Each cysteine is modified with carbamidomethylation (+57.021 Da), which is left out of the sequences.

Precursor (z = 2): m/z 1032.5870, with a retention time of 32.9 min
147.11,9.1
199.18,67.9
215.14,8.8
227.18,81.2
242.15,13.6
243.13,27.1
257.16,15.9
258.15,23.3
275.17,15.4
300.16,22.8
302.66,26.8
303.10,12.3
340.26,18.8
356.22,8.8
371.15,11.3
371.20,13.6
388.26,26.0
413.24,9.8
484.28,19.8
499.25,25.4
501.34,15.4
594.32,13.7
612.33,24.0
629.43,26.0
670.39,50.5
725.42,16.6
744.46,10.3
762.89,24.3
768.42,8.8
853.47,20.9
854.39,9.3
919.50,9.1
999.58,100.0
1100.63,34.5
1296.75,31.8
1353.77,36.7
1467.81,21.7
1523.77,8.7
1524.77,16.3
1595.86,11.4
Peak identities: y1 (147.11); a2 (199.18); internal LE-CO (215.14); b2 (227.18); internal LQ (242.15); internal LE (243.13); y2-H2O (257.16); y2-NH3 (258.15); y2 (275.17); internal LEG (300.16); b3 (340.26); internal ILE (356.22); internal PSAD (371.15); y3 (388.26); internal ILEG (413.24); internal PSADK (499.25); y4 (501.34); internal PSADKI (612.33); y5 (629.43); y6 (744.46); b8 (768.42); y18++ (919.50); y9 (999.58); y10 (1100.63); y12 (1296.75); y13 (1353.77); y14 (1467.81); y16 (1595.86)
Leading candidate: LILEGANGPVTPSADKILQK [secure, 99%]
Chemical formula: C92H158N24O29
Calculated monoisotopic mass: 2063.1627 Da
Mass error: -1.6 ppm
Intensity explained: 75%
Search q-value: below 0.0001
Source protein: Glutamate dehydrogenase (A0A068Y8H1)
Species: Echinococcus multilocularis
Stretches of unproven order: G5-A6, P9-V10, P12-A14

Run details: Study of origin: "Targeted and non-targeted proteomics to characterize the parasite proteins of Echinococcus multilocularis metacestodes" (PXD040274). Material from Echinococcus multilocularis was analysed. Sample details: material: metacestode vesicle tissue; method: nanoLC C18, Q Exactive, data-dependent label-free. The digesting enzyme was trypsin. Fragment ions were generated by HCD.